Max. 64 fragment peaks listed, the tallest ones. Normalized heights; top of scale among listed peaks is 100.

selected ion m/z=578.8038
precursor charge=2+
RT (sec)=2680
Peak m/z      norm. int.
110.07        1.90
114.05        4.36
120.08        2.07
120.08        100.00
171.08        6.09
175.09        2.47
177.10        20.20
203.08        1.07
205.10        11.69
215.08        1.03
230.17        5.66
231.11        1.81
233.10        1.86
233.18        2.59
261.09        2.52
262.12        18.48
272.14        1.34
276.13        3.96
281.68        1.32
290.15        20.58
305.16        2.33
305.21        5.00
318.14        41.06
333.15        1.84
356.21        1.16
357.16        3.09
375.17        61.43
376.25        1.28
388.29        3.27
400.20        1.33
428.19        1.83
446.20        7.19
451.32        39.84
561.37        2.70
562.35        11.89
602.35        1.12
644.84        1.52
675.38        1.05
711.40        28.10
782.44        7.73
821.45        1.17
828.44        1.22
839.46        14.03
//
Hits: {"[Acetyl]-AGFGAMEK[TMTpro]": "99%"}
Modified residues: acetylation on the N-terminus and a TMTpro tag on K8; Chemical formula: C45[13C]7H82N10[15N]2O15S; Error: +1.0 ppm; Intensity explained: 92%; Cleavages seen: 6 of 7; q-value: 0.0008; Protein match: Histone acetyltransferase type B catalytic subunit (HAT1, O14929); Protein positions: 2-9; Stretches of unproven order: M6-E7
Matched peaks: 114.05 = b1; 120.08 = immonium F; 171.08 = b2; 175.09 = int AM-28; 177.10 = int GF-28; 203.08 = int AM; 205.10 = int GF; 233.10 = int ME-28; 261.09 = int ME; 262.12 = int GFG; 276.13 = int FGA; 290.15 = a3; 305.21 = tag ion; 318.14 = b3; 333.15 = int GFGA; 357.16 = b4-18; 375.17 = b4; 428.19 = b5-18; 446.20 = b5; 451.32 = y1; 562.35 = y2-18; 711.40 = y3; 782.44 = y4; 821.45 = y5-18; 839.46 = y5

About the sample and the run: The analysed material came from Homo sapiens. Experimental condition: material: cells. Protease for the digest: trypsin. Tandem mass spectra were obtained by HCD.